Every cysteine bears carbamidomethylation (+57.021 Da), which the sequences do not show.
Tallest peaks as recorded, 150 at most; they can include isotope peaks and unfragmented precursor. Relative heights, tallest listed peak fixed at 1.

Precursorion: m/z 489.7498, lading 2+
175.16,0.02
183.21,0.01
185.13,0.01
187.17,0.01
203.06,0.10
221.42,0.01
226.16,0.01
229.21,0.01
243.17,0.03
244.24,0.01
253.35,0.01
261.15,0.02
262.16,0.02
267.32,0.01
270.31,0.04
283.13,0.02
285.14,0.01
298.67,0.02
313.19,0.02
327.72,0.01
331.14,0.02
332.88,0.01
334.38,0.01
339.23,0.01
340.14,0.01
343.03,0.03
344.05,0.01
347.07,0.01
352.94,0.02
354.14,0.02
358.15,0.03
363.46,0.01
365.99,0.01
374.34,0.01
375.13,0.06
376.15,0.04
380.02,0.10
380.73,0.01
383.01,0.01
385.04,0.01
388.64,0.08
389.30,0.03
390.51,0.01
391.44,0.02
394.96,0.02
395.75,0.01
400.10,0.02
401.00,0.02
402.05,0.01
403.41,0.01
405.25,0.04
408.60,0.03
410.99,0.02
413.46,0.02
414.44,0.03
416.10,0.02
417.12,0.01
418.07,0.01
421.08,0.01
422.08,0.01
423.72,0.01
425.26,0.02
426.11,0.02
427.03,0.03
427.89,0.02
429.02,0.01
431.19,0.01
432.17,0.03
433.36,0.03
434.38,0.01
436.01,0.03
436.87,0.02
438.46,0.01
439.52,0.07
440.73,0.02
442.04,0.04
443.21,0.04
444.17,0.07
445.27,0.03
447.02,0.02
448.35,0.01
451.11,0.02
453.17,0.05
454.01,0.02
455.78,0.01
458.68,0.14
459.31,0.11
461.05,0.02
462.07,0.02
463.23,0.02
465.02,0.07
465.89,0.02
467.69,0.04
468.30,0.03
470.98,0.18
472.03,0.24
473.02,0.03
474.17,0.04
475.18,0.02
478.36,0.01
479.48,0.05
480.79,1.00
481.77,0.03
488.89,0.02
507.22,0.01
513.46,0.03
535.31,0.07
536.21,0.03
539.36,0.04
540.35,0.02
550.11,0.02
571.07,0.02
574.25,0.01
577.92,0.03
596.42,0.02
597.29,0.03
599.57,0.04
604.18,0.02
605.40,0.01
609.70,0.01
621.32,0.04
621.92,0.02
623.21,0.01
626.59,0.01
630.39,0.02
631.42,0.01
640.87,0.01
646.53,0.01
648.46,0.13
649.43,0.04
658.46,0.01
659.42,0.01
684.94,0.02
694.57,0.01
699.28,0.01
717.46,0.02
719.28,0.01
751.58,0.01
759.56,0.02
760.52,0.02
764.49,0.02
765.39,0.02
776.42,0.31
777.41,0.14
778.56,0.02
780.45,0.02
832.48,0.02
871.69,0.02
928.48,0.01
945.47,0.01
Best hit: TTQICIDK (99%)
PTMs: only the fixed ones; Mass error: -0.1 ppm; Matched intensity: 42%; Cleavages seen: 4 of 7; Residues whose order the peaks leave open: I6-K8
Ion assignments: 175.16 -> a2, 203.06 -> b2, 358.15 -> y3-NH3, 375.13 -> y3, 380.02 -> y6-H2O(2+), 388.64 -> y6(2+), 444.17 -> b4, 445.27 -> b4+i, 480.79 -> parent-H2O(2+), 535.31 -> y4, 536.21 -> y4+i, 604.18 -> b5, 630.39 -> y5-H2O, 648.46 -> y5, 649.43 -> y5+i, 776.42 -> y6, 777.41 -> y6+i

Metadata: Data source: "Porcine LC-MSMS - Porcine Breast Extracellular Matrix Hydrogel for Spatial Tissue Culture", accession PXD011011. Organism(s): Sus scrofa domesticus. Experimental condition: material: decellularized breast fatty tissue extracellular matrix. The digestion used trypsin. The peptides were measured on LTQ Orbitrap Elite. Fragment tolerance: 0.5 m/z.